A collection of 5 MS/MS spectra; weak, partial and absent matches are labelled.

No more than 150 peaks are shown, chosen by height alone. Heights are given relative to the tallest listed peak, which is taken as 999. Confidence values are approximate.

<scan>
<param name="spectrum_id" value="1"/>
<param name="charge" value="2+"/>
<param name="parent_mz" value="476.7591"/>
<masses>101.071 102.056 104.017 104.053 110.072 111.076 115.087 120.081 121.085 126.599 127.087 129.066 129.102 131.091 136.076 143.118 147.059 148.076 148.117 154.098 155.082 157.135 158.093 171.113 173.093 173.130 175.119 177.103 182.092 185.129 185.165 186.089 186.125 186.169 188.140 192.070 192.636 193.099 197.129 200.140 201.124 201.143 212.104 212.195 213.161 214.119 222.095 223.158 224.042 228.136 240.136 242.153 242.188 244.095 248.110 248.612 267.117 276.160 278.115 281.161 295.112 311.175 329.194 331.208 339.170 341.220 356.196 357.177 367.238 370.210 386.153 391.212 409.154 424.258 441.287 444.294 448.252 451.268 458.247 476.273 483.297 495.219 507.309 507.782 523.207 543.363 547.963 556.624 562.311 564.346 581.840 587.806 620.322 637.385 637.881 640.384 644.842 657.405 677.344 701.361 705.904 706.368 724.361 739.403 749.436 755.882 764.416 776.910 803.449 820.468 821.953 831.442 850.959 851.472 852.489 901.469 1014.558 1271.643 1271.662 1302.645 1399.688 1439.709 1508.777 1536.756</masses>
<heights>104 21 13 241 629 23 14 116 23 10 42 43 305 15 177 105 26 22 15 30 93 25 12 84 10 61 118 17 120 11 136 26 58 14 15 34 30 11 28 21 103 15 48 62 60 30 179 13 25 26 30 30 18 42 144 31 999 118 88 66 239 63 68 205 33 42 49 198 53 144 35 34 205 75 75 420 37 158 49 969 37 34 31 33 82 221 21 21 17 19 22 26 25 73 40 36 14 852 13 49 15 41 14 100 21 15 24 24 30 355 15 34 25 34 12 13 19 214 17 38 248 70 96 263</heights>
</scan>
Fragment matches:
- 267.117: a2
- 657.405: y6
- 444.294: y4
- 820.468: y7
- 104.053: imm(M)
- 295.112: b2
- 543.363: y5
- 331.208: y3
- 409.154: b3
- 136.076: imm(Y)
- 185.165: VI-CO internal
- 175.119: y1
- 143.118: IG-CO internal
- 278.115: YN internal
- 171.113: IG internal
- 213.161: VI internal
- 186.125: NV-CO internal
- 640.384: y6-NH3
- 214.119: NV internal
- 803.449: y7-NH3
- 186.169: VI-CO internal isotope
- 158.093: y1-NH3
Best hit: MYNVIGVR selected as M+1
Confidence: 0.99
Next best: -
Bond coverage: 6 of 7 | Neutral mass: 951.504 Da (M+1 peak) | Stretches of unproven order: G6-V7

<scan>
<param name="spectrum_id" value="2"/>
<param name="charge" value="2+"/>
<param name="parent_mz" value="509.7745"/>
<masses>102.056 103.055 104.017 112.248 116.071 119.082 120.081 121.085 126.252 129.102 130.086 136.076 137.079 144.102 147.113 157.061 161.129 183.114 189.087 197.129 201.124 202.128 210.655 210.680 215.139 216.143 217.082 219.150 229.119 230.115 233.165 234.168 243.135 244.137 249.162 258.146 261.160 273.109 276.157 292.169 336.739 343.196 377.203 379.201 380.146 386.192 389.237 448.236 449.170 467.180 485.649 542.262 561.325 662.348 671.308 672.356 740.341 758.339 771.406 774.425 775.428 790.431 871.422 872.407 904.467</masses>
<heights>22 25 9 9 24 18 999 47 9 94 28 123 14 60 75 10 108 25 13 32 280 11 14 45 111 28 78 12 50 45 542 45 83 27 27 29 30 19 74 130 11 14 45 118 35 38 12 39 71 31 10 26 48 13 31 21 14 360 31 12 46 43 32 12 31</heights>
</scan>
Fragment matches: none
Best hit: no peptide assigned
Neutral mass: 1017.534 Da

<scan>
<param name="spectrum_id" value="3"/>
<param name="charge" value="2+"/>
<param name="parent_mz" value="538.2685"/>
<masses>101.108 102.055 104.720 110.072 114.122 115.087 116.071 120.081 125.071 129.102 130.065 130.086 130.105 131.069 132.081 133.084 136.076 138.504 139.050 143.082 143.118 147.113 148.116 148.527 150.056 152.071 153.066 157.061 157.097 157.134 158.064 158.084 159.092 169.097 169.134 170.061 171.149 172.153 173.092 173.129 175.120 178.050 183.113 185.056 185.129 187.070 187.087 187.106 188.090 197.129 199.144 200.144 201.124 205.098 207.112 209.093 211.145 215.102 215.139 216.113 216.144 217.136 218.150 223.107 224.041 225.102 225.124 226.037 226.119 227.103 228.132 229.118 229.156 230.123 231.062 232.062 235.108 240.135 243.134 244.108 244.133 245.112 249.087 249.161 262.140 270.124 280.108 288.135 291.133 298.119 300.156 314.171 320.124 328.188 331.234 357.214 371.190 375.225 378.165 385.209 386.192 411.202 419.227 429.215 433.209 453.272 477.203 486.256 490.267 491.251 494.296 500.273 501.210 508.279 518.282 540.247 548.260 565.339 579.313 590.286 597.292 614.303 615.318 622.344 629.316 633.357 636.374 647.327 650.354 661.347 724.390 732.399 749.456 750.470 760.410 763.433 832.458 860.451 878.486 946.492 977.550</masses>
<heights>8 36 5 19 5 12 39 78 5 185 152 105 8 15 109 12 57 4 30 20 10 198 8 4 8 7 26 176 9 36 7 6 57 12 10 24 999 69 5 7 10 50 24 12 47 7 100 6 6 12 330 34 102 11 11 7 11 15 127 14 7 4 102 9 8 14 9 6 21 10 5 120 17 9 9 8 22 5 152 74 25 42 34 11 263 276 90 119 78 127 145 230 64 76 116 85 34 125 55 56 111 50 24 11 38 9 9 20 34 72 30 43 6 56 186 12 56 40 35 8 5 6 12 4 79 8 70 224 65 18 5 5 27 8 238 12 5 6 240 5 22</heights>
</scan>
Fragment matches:
- 262.140: y2
- 760.410: y6
- 647.327: y5
- 147.113: y1
- 518.282: y4
- 129.102: y1-H2O
- 298.119: b2-H2O
- 375.225: y3
- 288.135: a2
- 386.192: LEE[Methyl] internal
- 130.086: y1-NH3
- 357.214: y3-H2O
- 629.316: y5-H2O
- 159.092: imm(W)
- 411.202: b3-H2O
- 500.273: y4-H2O
- 102.055: a1
- 244.133: y2-H2O
- 540.247: b4-H2O
- 429.215: b3
- 148.116: y1 isotope
- 101.108: imm(K)
- 130.105: y1-H2O isotope
- 946.492: y7
Best hit: EWLEE[Methyl]LDK
Confidence: 0.90
Next best: -
Error: -0.8 ppm | Bond coverage: 7 of 7 | Neutral mass: 1074.522 Da | Stretches of unproven order: none

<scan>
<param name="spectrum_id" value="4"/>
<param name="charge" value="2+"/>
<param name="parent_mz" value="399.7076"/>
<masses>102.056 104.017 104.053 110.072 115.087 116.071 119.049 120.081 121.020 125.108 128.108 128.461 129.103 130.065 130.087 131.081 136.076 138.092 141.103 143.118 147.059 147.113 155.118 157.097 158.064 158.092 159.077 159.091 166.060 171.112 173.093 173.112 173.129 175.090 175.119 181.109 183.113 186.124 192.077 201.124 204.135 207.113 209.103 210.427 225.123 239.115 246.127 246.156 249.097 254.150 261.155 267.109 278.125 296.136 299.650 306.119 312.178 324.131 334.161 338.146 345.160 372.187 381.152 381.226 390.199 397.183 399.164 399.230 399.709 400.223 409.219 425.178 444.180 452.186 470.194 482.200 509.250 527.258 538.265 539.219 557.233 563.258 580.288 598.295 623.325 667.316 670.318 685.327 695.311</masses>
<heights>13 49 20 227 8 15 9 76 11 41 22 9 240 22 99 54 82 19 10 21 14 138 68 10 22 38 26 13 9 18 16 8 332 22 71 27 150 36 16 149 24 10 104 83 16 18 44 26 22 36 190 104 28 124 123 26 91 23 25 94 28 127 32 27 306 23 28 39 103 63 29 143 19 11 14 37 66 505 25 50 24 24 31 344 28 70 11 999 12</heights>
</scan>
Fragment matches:
- 685.327: y7
- 527.258: y5
- 598.295: y6
- 173.129: a2
- 390.199: y4
- 129.103: y1-H2O
- 110.072: imm(H)
- 261.155: y3
- 183.113: b2-H2O
- 201.124: b2
- 425.178: SAHE internal
- 147.113: y1
- 372.187: y4-H2O
- 296.136: SAH internal
- 299.650: y6++
- 267.109: HE internal
- 209.103: AH internal
- 399.709: parent++
- 130.087: y1-NH3
- 338.146: AHE internal
- 667.316: y7-H2O
- 509.250: y5-H2O
- 131.081: SA-CO internal
- 254.150: b3-H2O
- 186.124: y2-H2O
- 381.152: HEGG internal
- 580.288: y6-H2O
- 409.219: b4
- 278.125: SAH-H2O internal
- 381.226: a4
- 181.109: AH-CO internal
- 159.077: SA internal
- 306.119: HEG-H2O internal
- 334.161: y7-H2O++
- 538.265: b5
- 204.135: y2
- 324.131: HEG internal
- 249.097: HE-H2O internal
- 239.115: HE-CO internal
- 102.056: imm(E)
Best hit: LSAHEGGK
Confidence: 0.99
Next best: -
Error: -3.2 ppm | Bond coverage: 7 of 7 | Neutral mass: 797.401 Da | Stretches of unproven order: none

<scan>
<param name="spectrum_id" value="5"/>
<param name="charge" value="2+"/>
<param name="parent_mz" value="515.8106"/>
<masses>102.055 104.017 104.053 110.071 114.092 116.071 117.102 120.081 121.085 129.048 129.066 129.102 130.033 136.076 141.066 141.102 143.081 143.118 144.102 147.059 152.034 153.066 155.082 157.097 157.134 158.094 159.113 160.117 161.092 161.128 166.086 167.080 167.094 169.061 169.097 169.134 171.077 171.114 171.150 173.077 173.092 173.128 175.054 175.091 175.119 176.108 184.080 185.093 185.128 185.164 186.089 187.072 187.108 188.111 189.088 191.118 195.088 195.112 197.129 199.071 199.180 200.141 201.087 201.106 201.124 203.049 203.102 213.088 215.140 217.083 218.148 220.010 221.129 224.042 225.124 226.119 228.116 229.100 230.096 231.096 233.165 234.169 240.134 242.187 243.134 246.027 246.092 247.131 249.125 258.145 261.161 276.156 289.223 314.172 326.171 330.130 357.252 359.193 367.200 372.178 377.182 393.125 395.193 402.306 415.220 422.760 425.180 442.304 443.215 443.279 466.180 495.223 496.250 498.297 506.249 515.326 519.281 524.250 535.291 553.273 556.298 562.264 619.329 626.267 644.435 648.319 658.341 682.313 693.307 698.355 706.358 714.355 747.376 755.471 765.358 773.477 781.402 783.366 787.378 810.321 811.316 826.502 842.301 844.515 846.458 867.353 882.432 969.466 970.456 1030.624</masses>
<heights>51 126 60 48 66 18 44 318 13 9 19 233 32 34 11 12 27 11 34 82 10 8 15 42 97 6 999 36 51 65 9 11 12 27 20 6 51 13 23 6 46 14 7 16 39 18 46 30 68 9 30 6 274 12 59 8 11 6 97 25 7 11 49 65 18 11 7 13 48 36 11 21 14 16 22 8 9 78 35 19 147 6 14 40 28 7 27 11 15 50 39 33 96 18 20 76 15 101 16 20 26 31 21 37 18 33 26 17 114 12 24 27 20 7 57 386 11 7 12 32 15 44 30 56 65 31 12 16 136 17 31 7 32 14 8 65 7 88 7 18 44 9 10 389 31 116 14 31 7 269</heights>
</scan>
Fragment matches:
- 159.113: a2
- 844.515: y7
- 187.108: b2
- 129.102: y1-H2O
- 443.215: AEEI internal
- 289.223: y2
- 330.130: AEE internal
- 644.435: y5
- 773.477: y6
- 102.055: imm(E)
- 258.145: b3
- 402.306: y3
- 160.117: a2 isotope
- 422.760: y7++
- 169.097: b2-H2O
- 372.178: EEI internal
- 755.471: y6-H2O
- 240.134: b3-H2O
- 188.111: b2 isotope
- 826.502: y7-H2O
Best hit: SVAEEIIK[Methyl]K
Confidence: 0.50
Next best: SVAEEIIKK[Methyl] [0.40]
Neutral mass: 1029.607 Da

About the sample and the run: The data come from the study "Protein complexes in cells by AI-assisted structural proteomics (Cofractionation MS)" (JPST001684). Sample source (organism): Bacillus subtilis subsp. subtilis str. 168. B. subtilis 168 cells crosslinked in cell with DSSO or untreated, lysed, native size-exclusion co-fractionation, trypsin digestion, C18 cleanup; label-free LC-MS/MS on Q Exactive HF with Ultimate 3000, 90 min gradient; MaxQuant peak lists. For digestion, trypsin was used.